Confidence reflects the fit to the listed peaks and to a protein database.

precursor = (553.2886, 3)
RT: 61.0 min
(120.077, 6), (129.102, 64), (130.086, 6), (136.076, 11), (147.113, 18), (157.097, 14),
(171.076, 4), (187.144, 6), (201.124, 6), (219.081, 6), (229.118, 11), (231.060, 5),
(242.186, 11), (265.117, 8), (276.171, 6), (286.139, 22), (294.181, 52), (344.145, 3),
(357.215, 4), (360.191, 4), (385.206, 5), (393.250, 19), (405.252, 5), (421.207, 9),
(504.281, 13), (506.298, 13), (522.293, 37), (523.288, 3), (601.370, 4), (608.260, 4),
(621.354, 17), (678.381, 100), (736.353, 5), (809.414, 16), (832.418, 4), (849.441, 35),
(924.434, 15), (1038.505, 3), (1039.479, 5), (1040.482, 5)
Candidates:
1. LKYTIDDMGVEVFK 99%
Modifications: none
Elemental formula: C76H120N16O23S
Calculated mass: 1656.8433 Da
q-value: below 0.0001
Species: Sordaria macrospora
Annotated peaks: 147.113 is y1, 294.181 is y2, 393.250 is y3, 522.293 is y4, 621.354 is y5, 678.381 is y6, 809.414 is y7, 1039.479 is y9, 242.186 is b2, 405.252 is b3, 506.298 is b4, 849.441 is b7, 129.102 is y1-H2O, 130.086 is y1-NH3, 276.171 is y2-H2O, 504.281 is y4-H2O, 601.370 is b5-H2O, 832.418 is b7-NH3, 157.097 is int GV, 201.124 is int ID-CO, 229.118 is int ID, 231.060 is int DD, 265.117 is int YT, 286.139 is int GVE, 344.145 is int IDD, 385.206 is int GVEV, 136.076 is imm(Y), 1040.482 is y9 isotope

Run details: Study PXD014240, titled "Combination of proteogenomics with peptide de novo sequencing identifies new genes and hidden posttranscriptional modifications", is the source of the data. The sample was taken from Sordaria macrospora. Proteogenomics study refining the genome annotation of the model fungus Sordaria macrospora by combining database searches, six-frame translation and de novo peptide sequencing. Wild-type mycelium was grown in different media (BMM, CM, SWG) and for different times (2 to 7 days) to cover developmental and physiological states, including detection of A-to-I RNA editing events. Digestion was done with trypsin.